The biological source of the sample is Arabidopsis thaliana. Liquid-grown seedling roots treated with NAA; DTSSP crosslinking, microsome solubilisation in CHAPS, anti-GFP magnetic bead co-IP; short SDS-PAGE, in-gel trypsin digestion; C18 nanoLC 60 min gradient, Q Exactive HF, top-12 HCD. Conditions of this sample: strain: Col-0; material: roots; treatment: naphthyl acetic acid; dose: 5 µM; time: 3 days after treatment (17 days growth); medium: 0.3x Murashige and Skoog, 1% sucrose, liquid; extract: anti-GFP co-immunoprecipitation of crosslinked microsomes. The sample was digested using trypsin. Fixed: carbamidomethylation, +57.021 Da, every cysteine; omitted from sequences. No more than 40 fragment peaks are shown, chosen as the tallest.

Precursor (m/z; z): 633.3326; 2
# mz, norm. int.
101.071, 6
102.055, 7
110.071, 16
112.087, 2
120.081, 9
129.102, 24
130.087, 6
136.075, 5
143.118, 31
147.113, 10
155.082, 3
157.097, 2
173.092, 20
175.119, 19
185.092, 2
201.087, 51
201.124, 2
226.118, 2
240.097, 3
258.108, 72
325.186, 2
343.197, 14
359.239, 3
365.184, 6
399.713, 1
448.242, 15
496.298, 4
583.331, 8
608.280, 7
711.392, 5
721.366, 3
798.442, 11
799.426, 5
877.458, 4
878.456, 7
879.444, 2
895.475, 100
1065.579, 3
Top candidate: AEGIPSQSHAIR
Estimated confidence: secure
Other contenders: none close
PTMs: none
Calculated monoisotopic mass: 1264.6524 Da
Mass error: -1.4 ppm
Explained intensity: 71%
Observed mass: 1264.651 Da
Annotation: {"y8+": 895.475, "b3+": 258.108, "b2+": 201.087, "a2+": 173.092, "y1+": 175.119, "imm(H)": 110.071, "y8++": 448.242, "y5+": 583.331, "int. PSQSHA": 608.280, "imm(E)": 102.055, "imm(Q)": 101.071, "y6+": 711.392, "y4+": 496.298, "y8-H2O+": 877.458, "b3-H2O+": 240.097, "y10+": 1065.579, "y3+": 359.239, "imm(R-NH3)": 112.087, "int. PS-CO": 157.097, "int. PS": 185.092, "y7++": 399.713}